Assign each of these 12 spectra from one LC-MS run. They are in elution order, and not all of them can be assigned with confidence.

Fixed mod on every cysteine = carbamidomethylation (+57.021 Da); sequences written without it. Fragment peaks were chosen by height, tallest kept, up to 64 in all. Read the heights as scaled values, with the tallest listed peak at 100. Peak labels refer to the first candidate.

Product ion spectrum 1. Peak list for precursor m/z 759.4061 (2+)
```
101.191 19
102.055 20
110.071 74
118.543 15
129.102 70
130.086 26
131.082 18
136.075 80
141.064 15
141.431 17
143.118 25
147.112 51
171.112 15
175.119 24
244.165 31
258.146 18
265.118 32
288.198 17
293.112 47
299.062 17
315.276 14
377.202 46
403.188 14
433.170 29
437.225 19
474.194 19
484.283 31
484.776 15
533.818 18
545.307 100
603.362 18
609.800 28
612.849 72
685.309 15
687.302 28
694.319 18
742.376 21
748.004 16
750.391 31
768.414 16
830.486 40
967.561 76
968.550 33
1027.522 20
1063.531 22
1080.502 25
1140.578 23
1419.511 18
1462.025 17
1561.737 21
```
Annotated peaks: y1 at 147.112, y3 at 377.202, y5 at 603.362, y7 at 830.486, y8 at 967.561, y8²⁺ at 484.283, y9²⁺ at 533.818, y11²⁺ at 612.849, b2 at 293.112, b6 at 687.302, b9 at 1027.522, y1-H2O at 129.102, y1-NH3 at 130.086, y2-H2O at 258.146, b4-H2O at 433.170, a2 at 265.118, precursor-NH3²⁺ at 750.391, int AV-CO at 143.118, int AV at 171.112, immonium E at 102.055, immonium H at 110.071, immonium Y at 136.075
Peptide call: YESAVHQVLLTEK picked at isotope +1
Confidence: 99%
Close rivals: none
From protein: Fe2OG dioxygenase domain-containing protein (AXG93_2446s1220, A0A176W6M5)

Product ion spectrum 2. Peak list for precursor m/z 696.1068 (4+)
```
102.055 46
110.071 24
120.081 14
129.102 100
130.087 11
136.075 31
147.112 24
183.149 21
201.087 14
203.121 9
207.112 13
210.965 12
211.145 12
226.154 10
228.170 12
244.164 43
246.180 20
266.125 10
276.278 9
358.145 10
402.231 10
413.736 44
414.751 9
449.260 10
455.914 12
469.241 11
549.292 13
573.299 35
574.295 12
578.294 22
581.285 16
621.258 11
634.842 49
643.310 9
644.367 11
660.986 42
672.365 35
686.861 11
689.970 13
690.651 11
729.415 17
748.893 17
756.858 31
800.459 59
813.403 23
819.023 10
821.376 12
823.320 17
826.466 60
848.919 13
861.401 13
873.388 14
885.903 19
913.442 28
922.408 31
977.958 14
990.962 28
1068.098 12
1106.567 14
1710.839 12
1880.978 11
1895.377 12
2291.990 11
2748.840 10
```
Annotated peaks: y1 at 147.112, y2 at 246.180, y6 at 729.415, y7 at 826.466, y7²⁺ at 413.736, y10²⁺ at 578.294, y13²⁺ at 756.858, y14²⁺ at 821.376, y15²⁺ at 885.903, y17²⁺ at 990.962, y17³⁺ at 660.986, b5 at 573.299, b6 at 672.365, b7 at 800.459, b8²⁺ at 449.260, b11²⁺ at 634.842, b12³⁺ at 455.914, b13²⁺ at 748.893, b14²⁺ at 813.403, b15²⁺ at 848.919, b16²⁺ at 913.442, b17²⁺ at 977.958, y1-H2O at 129.102, y1-NH3 at 130.087, y2-H2O at 228.170, a6 at 644.367, int PI-CO at 183.149, int EA at 201.087, int PI at 211.145, int KP at 226.154, int PPKEE at 581.285, immonium E at 102.055
Peptide call: RSTVEVKPIEEPMEAEEPPKEEVK picked at isotope +1
Confidence: 99%
Close rivals: none
From protein: DEK-C domain-containing protein (AXG93_2958s1190, A0A176VFR9)

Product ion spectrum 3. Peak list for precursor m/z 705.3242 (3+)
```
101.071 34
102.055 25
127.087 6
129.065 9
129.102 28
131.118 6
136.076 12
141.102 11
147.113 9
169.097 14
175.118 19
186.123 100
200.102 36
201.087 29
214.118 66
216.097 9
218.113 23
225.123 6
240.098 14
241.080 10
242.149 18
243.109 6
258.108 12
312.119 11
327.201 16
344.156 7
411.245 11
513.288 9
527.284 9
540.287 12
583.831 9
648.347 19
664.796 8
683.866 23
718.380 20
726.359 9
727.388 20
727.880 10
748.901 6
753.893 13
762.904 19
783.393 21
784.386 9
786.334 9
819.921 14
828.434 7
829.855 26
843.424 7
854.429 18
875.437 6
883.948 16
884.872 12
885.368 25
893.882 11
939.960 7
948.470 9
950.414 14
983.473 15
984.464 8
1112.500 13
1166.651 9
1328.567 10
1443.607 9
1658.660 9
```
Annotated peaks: y1 at 175.118, y3 at 411.245, y4 at 540.287, y5 at 726.359, y6 at 783.393, y7 at 854.429, y8 at 983.473, y9 at 1112.500, y11 at 1328.567, y11²⁺ at 664.796, y12 at 1443.607, y13²⁺ at 786.334, y14²⁺ at 829.855, y15²⁺ at 893.882, y16²⁺ at 950.414, b2 at 214.118, b3 at 327.201, y15-H2O²⁺ at 884.872, y15-NH3²⁺ at 885.368, a2 at 186.123, int AG at 129.065, int EA at 201.087, int QS at 216.097, int EAG-H2O at 240.098, int IQ at 242.149, int EAG at 258.108, int QSQ at 344.156, immonium Q at 101.071, immonium E at 102.055
Peptide call: NVIQSQDSEEEAGWEHVR picked at isotope +1
Confidence: 99%
Close rivals: none
From protein: Uncharacterized protein (AXG93_3256s1350, A0A176VIW0)

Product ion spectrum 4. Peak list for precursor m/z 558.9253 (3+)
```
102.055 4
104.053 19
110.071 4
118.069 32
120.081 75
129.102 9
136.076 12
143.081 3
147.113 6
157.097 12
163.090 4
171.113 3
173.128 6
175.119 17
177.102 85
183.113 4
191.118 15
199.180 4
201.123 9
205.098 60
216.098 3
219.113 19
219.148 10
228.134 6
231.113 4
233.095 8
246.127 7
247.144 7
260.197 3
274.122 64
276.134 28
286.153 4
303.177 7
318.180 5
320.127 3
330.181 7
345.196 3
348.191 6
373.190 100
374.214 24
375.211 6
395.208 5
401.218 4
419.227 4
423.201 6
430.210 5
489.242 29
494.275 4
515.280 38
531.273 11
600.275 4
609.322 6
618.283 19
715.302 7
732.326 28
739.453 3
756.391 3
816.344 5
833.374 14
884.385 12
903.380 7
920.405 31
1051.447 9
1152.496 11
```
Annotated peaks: y1 at 175.119, y2 at 303.177, y3 at 374.214, y4 at 489.242, y5 at 618.283, y6 at 732.326, y7 at 833.374, y8 at 920.405, y9 at 1051.447, y10 at 1152.496, b2 at 205.098, b3 at 276.134, b4 at 423.201, y2-NH3 at 286.153, y5-H2O at 600.275, y6-NH3 at 715.302, y7-NH3 at 816.344, y8-NH3 at 903.380, a2 at 177.102, a4 at 395.208, int VT-CO at 173.128, int VT-H2O at 183.113, int FA-CO at 191.118, int VT at 201.123, int TN at 216.098, int FA at 219.113, int FV-CO at 219.148, int TM at 233.095, int FV at 247.144, int AFV at 318.180, int TMS at 320.127, int FVT-H2O at 330.181, int FVT at 348.191, int AFVT at 419.227, immonium E at 102.055, immonium M at 104.053, immonium F at 120.081
Peptide call: GFAFVTMSTNEDAQR picked at isotope +1
Confidence: 99%
Close rivals: none
From protein: RRM domain-containing protein (AXG93_3102s1600, A0A176W9H5)

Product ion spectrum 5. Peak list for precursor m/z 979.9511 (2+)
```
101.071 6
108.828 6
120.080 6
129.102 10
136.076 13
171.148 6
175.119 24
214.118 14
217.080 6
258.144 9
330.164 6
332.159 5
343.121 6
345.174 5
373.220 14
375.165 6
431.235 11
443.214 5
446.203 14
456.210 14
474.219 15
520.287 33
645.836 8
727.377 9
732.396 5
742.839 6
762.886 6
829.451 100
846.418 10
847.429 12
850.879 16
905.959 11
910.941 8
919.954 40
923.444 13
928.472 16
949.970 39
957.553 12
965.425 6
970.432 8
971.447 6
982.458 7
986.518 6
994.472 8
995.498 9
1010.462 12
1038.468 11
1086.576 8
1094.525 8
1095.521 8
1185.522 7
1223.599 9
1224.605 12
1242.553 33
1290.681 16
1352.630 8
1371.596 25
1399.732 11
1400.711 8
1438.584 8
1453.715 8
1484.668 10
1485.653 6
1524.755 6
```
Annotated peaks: y1 at 175.119, y3 at 373.220, y4 at 520.287, y7 at 923.444, y8 at 1038.468, y9 at 1185.522, y10 at 1242.553, y11 at 1371.596, y12 at 1484.668, y12²⁺ at 742.839, y14²⁺ at 850.879, b3 at 258.144, b4 at 345.174, b5 at 474.219, b5-H2O at 456.210, precursor-H2O²⁺ at 970.432, int ISE at 330.164, immonium F at 120.080
Peptide call: SGISEIEGFDCKDFPTR picked at isotope +1
Confidence: 99%
Close rivals: none

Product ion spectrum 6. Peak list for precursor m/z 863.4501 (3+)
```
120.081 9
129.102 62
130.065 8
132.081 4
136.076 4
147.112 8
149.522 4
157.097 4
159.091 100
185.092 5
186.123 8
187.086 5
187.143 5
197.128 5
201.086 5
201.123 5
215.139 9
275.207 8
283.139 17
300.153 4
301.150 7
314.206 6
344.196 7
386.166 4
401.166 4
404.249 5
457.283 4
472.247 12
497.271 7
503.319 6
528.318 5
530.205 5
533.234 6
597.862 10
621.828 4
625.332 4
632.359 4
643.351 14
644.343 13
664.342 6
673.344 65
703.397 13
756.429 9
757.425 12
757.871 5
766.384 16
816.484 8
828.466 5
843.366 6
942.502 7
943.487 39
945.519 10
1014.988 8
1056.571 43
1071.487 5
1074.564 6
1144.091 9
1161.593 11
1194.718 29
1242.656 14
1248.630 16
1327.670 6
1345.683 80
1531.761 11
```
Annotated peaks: y1 at 147.112, y2 at 275.207, y3 at 404.249, y4 at 503.319, y5 at 632.359, y6 at 703.397, y7 at 816.484, y8 at 945.519, y9 at 1074.564, y10 at 1161.593, y11 at 1248.630, y12 at 1345.683, y12²⁺ at 673.344, y13 at 1531.761, y13²⁺ at 766.384, y20²⁺ at 1144.091, b3 at 301.150, b5 at 497.271, b6 at 644.343, b7 at 757.425, b8 at 828.466, b9 at 943.487, b9²⁺ at 472.247, b10 at 1056.571, b11 at 1242.656, b11²⁺ at 621.828, y1-H2O at 129.102, y12-H2O at 1327.670, y12-H2O²⁺ at 664.342, y13-NH3²⁺ at 757.871, b3-H2O at 283.139, int PS-CO at 157.097, int PS at 185.092, int GK at 186.123, int PV at 197.128, int AE at 201.086, int LAD at 300.153, int PVF at 344.196, int PSSE at 401.166, int PVFL at 457.283, int PVFLA at 528.318, int PSSEE at 530.205, immonium F at 120.081, immonium W at 159.091
Peptide call: DGKPVFLADIWPSSEEIAEVEKK picked at isotope +1
Confidence: 99%
Close rivals: none
From protein: aconitate hydratase (AXG93_1409s1050, A0A176WHX0)

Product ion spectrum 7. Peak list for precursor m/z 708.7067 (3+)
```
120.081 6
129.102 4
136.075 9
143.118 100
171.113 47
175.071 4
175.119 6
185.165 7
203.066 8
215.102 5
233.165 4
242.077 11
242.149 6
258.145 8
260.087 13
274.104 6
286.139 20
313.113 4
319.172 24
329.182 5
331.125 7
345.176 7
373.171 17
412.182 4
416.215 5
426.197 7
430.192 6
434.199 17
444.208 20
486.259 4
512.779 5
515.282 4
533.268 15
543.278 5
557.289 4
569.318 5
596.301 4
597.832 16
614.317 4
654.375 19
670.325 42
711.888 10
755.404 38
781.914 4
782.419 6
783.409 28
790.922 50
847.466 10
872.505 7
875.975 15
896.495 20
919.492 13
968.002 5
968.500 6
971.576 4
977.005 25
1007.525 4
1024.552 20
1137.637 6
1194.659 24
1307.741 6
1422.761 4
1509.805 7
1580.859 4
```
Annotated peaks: y1 at 175.119, y3 at 319.172, y4 at 434.199, y5 at 533.268, y6 at 670.325, y7 at 783.409, y8 at 896.495, y9 at 1024.552, y9²⁺ at 512.779, y10 at 1137.637, y10²⁺ at 569.318, y11 at 1194.659, y11²⁺ at 597.832, y12 at 1307.741, y12²⁺ at 654.375, y13 at 1422.761, y13²⁺ at 711.888, y14 at 1509.805, y14²⁺ at 755.404, y15²⁺ at 790.922, y16²⁺ at 847.466, y17²⁺ at 875.975, y18²⁺ at 919.492, y19²⁺ at 977.005, b2 at 171.113, b3 at 286.139, b4 at 373.171, b5 at 430.192, b6 at 543.278, b7 at 614.317, y9-NH3 at 1007.525, y15-H2O²⁺ at 781.914, y19-H2O²⁺ at 968.002, y19-NH3²⁺ at 968.500, b5-H2O at 412.182, b7-H2O at 596.301, a2 at 143.118, a3 at 258.145, a4 at 345.176, a6 at 515.282, int DS-CO at 175.071, int DS at 203.066, int VD at 215.102, int DSG-H2O at 242.077, int LQ at 242.149, int DSG at 260.087, int ASD at 274.104, int SGLA at 329.182, y15-H2O²⁺ M+1 at 782.419
Peptide call: AVDSGLASDLGLQLLHVDSGR picked at isotope +1
Confidence: 99%
Close rivals: none
From protein: D-isomer specific 2-hydroxyacid dehydrogenase NAD-binding domain-containing protein (AXG93_163s1370, A0A176VCB6)

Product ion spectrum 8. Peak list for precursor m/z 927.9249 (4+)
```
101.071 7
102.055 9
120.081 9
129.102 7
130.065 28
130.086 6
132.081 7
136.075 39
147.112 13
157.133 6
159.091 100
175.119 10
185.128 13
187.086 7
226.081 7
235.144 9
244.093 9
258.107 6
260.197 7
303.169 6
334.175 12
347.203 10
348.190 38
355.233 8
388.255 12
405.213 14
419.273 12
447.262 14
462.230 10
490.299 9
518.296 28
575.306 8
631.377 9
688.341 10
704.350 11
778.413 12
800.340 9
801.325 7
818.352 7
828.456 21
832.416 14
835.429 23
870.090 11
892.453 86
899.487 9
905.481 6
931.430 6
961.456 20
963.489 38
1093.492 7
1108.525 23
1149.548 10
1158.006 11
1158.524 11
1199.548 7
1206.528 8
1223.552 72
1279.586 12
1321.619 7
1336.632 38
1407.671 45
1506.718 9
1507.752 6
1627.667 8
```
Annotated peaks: y1 at 147.112, y2 at 260.197, y4 at 388.255, y8 at 778.413, y9 at 835.429, y10 at 892.453, y11 at 963.489, y14 at 1407.671, y22²⁺ at 1108.525, b2 at 244.093, b7 at 818.352, b8 at 931.430, y1-H2O at 129.102, y1-NH3 at 130.086, y10-CH4SO at 828.456, y11-CH4SO at 899.487, b2-H2O at 226.081, b7-H2O at 800.340, b7-NH3 at 801.325, b11-H2O at 1199.548, b22-H2O²⁺ at 1206.528, a1 at 102.055, int IA-CO at 157.133, int IA at 185.128, immonium F at 120.081, immonium W at 159.091
Peptide call: ENPGCLFIATNCDAVTHLTDAQ(+0.98)EWAGGGSM(+15.99)VGAIK picked at isotope +1
Confidence: 70%
Close rivals: ENPGCLFIATN(+0.98)CDAVTHLTDAQEWAGGGSM(+15.99)VGAIK picked at isotope +1 (15%); another sequence or form (15%)

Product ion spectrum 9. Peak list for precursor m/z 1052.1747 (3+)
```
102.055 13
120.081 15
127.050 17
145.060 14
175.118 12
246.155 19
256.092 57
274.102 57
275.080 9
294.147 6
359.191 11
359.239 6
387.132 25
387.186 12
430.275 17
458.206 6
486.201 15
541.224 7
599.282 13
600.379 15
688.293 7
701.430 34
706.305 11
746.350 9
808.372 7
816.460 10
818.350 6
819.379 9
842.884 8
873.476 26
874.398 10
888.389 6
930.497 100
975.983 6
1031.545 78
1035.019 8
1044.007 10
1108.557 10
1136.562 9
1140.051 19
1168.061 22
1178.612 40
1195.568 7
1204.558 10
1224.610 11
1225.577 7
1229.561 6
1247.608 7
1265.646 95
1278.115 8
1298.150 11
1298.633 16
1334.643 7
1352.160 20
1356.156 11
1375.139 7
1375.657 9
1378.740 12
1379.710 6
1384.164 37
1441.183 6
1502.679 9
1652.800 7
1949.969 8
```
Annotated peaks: y1 at 175.118, y2 at 246.155, y3 at 359.239, y4 at 430.275, y6 at 600.379, y7 at 701.430, y8 at 816.460, y9 at 873.476, y10 at 930.497, y11 at 1031.545, y12 at 1178.612, y13 at 1265.646, y14 at 1378.740, y16 at 1652.800, y19 at 1949.969, y22²⁺ at 1168.061, y23²⁺ at 1224.610, y26²⁺ at 1384.164, b2 at 145.060, b3 at 274.102, b4 at 387.186, b7 at 706.305, b8 at 819.379, b15²⁺ at 808.372, b16²⁺ at 888.389, y20-H2O²⁺ at 1035.019, y26-CH4SO²⁺ at 1352.160, y26-NH3²⁺ at 1375.657, b2-H2O at 127.050, b3-H2O at 256.092, b6-H2O at 541.224, b7-H2O at 688.293, a4 at 359.191, int NC at 275.080, immonium E at 102.055, immonium F at 120.081
Peptide call: GSEIGDFLTM(+15.99)HPTVNCISFTGGDTGIAIAR picked at isotope +1
Confidence: 95%
Close rivals: none

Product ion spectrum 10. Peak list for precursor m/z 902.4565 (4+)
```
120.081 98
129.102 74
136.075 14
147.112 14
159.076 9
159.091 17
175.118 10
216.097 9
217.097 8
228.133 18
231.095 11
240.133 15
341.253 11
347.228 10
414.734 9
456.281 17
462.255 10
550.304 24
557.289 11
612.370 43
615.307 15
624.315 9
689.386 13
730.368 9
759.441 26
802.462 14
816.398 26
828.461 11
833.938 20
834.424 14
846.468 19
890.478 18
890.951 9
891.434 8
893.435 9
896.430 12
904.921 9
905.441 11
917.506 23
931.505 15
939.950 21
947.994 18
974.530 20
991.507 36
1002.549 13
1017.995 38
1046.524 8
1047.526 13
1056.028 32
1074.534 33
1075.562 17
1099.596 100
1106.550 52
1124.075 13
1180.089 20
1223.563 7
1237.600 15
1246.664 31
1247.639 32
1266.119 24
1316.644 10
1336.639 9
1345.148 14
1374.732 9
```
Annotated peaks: y1 at 147.112, y3 at 347.228, y4 at 462.255, y6 at 689.386, y7 at 802.462, y8 at 931.505, y9 at 1002.549, y10 at 1099.596, y10²⁺ at 550.304, y11 at 1246.664, y14²⁺ at 833.938, y15²⁺ at 890.478, y16²⁺ at 947.994, y17²⁺ at 991.507, y18²⁺ at 1056.028, y19²⁺ at 1106.550, y20²⁺ at 1180.089, y21²⁺ at 1237.600, y22²⁺ at 1266.119, y23²⁺ at 1316.644, y24²⁺ at 1345.148, b3 at 341.253, b4 at 456.281, b6 at 612.370, b7 at 759.441, b8 at 846.468, b9 at 917.506, b10 at 974.530, b11 at 1075.562, b13 at 1247.639, b13²⁺ at 624.315, y1-H2O at 129.102, y18-NH3²⁺ at 1047.526, y24-NH3²⁺ at 1336.639, b8-H2O at 828.461, b8-H2O²⁺ at 414.734, b13-H2O²⁺ at 615.307, b18-H2O²⁺ at 904.921, int SA at 159.076, int SAG at 216.097, int LN at 228.133, int TE at 231.095, immonium F at 120.081, immonium Y at 136.075
Peptide call: KIVDGVFSAGTGDFTESDIYEKFPAELNLDTVK picked at isotope +1
Confidence: 99%
Close rivals: none
From protein: Uncharacterized protein (AXG93_1712s1150, A0A176VYW6)

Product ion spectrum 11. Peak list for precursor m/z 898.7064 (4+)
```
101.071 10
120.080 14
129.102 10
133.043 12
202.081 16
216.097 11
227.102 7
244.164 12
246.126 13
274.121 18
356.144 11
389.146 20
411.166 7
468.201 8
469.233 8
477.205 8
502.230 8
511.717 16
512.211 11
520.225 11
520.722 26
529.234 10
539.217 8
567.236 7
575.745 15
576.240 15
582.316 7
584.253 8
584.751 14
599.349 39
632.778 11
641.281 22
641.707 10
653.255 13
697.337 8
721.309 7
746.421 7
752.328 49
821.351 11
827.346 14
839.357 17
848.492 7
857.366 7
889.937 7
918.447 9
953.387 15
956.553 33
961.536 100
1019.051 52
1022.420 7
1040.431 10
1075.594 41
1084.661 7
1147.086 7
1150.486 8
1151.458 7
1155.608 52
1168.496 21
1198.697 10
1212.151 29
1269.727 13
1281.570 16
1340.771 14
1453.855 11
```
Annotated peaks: y5 at 599.349, y6 at 746.421, y8 at 956.553, y9 at 1084.661, y10 at 1198.697, y11 at 1269.727, y12 at 1340.771, y13 at 1453.855, y15²⁺ at 848.492, y17²⁺ at 961.536, y18²⁺ at 1019.051, y19²⁺ at 1075.594, y20²⁺ at 1155.608, y21²⁺ at 1212.151, b4 at 411.166, b5 at 539.217, b6 at 653.255, b7 at 752.328, b8 at 839.357, b9²⁺ at 477.205, b10 at 1040.431, b10²⁺ at 520.722, b11 at 1168.496, b11²⁺ at 584.751, b12 at 1281.570, b13²⁺ at 721.309, y1-H2O at 129.102, y5-NH3 at 582.316, y20-NH3²⁺ at 1147.086, b8-H2O at 821.351, b9-H2O²⁺ at 468.201, b10-H2O at 1022.420, b10-H2O²⁺ at 511.717, b10-NH3²⁺ at 512.211, b11-H2O at 1150.486, b11-NH3 at 1151.458, b11-H2O²⁺ at 575.745, b11-NH3²⁺ at 576.240, b12-NH3²⁺ at 632.778, int SN at 202.081, int SQ at 216.097, int PE at 227.102, int LC-CO at 246.126, int LC at 274.121, int PEE at 356.144, int CLD at 389.146, int LCLD at 502.230, immonium Q at 101.071, immonium F at 120.080, immonium C(cam) at 133.043
Peptide call: DTGHQNVSNSQLCLDPEEILAANKPLFPNLQK picked at isotope +1
Confidence: 99%
Close rivals: none

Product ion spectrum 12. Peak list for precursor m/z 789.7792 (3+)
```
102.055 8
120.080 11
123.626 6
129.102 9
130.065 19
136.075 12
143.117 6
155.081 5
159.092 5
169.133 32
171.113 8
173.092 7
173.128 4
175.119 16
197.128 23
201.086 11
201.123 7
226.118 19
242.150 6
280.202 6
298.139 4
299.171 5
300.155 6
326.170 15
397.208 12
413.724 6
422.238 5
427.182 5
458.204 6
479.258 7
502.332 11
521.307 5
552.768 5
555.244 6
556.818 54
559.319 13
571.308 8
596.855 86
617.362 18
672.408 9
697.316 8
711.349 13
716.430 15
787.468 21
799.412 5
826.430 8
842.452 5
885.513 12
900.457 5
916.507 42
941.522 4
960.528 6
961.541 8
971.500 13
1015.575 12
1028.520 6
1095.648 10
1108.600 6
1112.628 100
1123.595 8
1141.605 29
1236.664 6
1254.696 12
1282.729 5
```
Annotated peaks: y1 at 175.119, y4 at 502.332, y5 at 617.362, y6 at 716.430, y7 at 787.468, y8 at 916.507, y9 at 1015.575, y10 at 1112.628, y10²⁺ at 556.818, y12 at 1282.729, b2 at 201.086, b3 at 300.155, b7 at 799.412, b8 at 900.457, b9 at 971.500, b11 at 1141.605, b11²⁺ at 571.308, b12 at 1254.696, b11-H2O at 1123.595, a2 at 173.092, int LG-CO at 143.117, int PV-CO at 169.133, int LG at 171.113, int PV at 197.128, int ALG at 242.150, int PVE at 326.170, int PVEA at 397.208, immonium E at 102.055
Peptide call: AEVEKELTALGLPVEAVDTILR picked at isotope +1
Confidence: 99%
Close rivals: none

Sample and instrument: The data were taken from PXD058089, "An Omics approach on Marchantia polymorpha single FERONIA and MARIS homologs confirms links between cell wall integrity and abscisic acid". Sample source (organism): Marchantia polymorpha. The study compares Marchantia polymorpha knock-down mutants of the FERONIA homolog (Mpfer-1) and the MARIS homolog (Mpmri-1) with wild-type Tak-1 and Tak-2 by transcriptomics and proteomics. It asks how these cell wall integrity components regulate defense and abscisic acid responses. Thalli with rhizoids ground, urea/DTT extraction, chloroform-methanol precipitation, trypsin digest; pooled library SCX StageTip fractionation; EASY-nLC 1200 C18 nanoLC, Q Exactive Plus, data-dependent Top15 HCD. The digest was prepared with trypsin. Fragment spectra were generated by HCD and measured on Q Exactive Plus.